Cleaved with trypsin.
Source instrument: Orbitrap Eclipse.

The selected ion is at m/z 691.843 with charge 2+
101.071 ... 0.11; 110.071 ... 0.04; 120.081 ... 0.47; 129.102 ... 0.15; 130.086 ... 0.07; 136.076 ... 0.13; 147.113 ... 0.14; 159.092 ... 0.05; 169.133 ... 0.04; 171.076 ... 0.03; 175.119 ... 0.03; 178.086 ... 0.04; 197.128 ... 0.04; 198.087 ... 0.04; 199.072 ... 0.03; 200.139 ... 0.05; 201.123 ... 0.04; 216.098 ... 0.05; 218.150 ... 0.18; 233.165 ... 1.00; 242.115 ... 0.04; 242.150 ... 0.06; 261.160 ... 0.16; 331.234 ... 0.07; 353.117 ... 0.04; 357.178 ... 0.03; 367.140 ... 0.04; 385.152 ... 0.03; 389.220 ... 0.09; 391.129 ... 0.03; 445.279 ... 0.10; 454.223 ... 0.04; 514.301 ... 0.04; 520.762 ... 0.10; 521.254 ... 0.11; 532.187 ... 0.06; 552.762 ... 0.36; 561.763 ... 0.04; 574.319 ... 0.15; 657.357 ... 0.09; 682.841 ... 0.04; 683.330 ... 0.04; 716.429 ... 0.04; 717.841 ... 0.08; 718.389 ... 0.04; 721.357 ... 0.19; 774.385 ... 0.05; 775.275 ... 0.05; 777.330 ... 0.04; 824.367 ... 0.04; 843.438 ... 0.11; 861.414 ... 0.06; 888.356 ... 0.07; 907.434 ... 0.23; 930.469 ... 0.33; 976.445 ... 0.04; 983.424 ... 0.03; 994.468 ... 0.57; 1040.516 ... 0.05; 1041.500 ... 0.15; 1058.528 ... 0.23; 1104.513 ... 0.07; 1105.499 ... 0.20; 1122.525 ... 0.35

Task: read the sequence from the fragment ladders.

The precursor appears at m/z 691.843 with charge 2+; its neutral mass is 1381.671 Da.

y ladder (C-terminus first), start = water + proton (19.018):
y1 147.113: +128.095 = K
y2 218.150: +71.037 = A
y3 331.234: +113.084 = L/I
y4 445.279: +114.045 = N
y5 574.319: +129.040 = E
y6 721.357: +147.038 = M(+15.99)
y7 907.434: +186.077 = W
y8 994.468: +87.034 = S
y9 1122.525: +128.057 = Q
The gap from the last y ion to the whole peptide (MH+) is 260.15, which corresponds to a gap consistent with F + L/I

The b series is read from the N-terminus and starts from a proton (1.007):
b2 261.160: +260.153 = a gap consistent with F + L/I
b3 389.220: +128.060 = Q

Result: <260.153>QSWM(+15.99)ENLAK, incomplete where a mass is shown. Read L as L or I.

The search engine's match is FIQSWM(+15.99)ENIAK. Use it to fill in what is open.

The gap of 260.153 is FI, calculated 260.152.
Peptide mass: 1381.670 Da (calculated).

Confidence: 0.99
Annotated peaks: 147.113 is y1; 218.150 is y2; 331.234 is y3; 445.279 is y4; 574.319 is y5; 721.357 is y6; 907.434 is y7; 454.223 is y7^2+; 994.468 is y8; 1122.525 is y9; 561.763 is y9^2+; 261.160 is b2; 389.220 is b3; 129.102 is y1-18; 130.086 is y1-17; 200.139 is y2-18; 201.123 is y2-17; 657.357 is y6-64; 843.438 is y7-64; 930.469 is y8-64; 1058.528 is y9-64; 1104.513 is y9-18; 1105.499 is y9-17; 552.762 is y9-18^2+; 233.165 is a2; 682.841 is precursor-18^2+; 683.330 is precursor-17^2+; 198.087 is int QS-18; 216.098 is int QS; 242.150 is int IQ; 357.178 is int ENI; 391.129 is int M(+15.99)EN; 101.071 is immonium Q; 120.081 is immonium F; 159.092 is immonium W